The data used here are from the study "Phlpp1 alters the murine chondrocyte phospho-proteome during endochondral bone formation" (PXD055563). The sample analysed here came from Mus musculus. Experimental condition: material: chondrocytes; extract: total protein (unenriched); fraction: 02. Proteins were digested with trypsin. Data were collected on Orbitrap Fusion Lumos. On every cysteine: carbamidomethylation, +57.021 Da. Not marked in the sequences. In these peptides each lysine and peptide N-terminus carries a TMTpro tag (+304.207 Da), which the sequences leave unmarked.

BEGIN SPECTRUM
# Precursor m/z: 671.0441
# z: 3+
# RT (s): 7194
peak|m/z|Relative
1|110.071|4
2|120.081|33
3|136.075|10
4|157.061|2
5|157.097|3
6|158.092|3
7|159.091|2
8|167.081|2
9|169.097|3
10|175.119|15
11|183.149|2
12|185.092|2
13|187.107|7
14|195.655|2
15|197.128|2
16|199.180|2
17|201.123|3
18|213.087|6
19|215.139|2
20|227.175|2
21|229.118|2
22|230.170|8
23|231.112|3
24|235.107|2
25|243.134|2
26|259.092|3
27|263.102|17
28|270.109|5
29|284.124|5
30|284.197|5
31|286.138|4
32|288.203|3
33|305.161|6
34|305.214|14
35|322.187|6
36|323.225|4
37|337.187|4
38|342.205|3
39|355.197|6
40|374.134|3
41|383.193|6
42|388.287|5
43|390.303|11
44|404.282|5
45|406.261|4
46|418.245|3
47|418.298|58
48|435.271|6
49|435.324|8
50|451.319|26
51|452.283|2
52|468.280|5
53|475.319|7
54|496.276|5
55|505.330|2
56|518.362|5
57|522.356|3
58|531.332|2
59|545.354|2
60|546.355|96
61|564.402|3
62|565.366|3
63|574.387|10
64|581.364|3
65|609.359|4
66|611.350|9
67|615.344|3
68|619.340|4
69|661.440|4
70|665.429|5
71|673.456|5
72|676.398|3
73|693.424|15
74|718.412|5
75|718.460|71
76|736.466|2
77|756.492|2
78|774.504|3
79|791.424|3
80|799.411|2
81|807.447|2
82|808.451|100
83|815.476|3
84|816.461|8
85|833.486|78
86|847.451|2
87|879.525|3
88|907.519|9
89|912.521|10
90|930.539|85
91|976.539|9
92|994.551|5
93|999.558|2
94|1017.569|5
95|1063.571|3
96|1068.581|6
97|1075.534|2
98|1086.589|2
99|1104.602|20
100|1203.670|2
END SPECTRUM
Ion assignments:
120.08,imm(F)
157.10,internal-SP-CO
158.09,y1-NH3
167.08,internal-SP-H2O
169.10,internal-VS-H2O
175.12,y1
185.09,internal-SP
187.11,internal-VS
199.18,internal-IL-CO
213.09,internal-PN[Deamidated]
227.18,internal-IL
235.11,internal-FD-CO
263.10,internal-FD
270.11,internal-PN[Deamidated]G
284.20,internal-GIL
286.14,internal-N[Deamidated]GI
305.16,y2-NH3
305.21,cleaved tag
322.19,y2
383.19,internal-PN[Deamidated]GI
390.30,a1
418.25,y3-NH3
418.30,b1
435.27,y3
496.28,internal-PN[Deamidated]GIL
518.36,a2
531.33,y4-NH3
546.36,b2
609.36,internal-PN[Deamidated]GILL
661.44,y5
665.43,a3
676.40,b3-NH3
693.42,b3
718.46,y6
791.42,b4-NH3
808.45,b4
816.46,y7-NH3
833.49,y7
879.53,a5
907.52,b5
930.54,y8
976.54,b6-H2O
994.55,b6
999.56,y9-H2O
1017.57,y9
1063.57,b7-H2O
1086.59,y10-H2O
1104.60,y10
1203.67,y11
Sequences that fit:
1. LQFDVSSPN[Deamidated]GILLFR [confident]
Modifications: deamidation on N9 | Chemical formula: C87[13C]7H148N20[15N]2O26 | Calculated mass: 2010.1111 Da | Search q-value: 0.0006 | Source protein: Exportin-7 (Xpo7, Q9EPK7) | Position in protein: 786-800 | Species: Mus musculus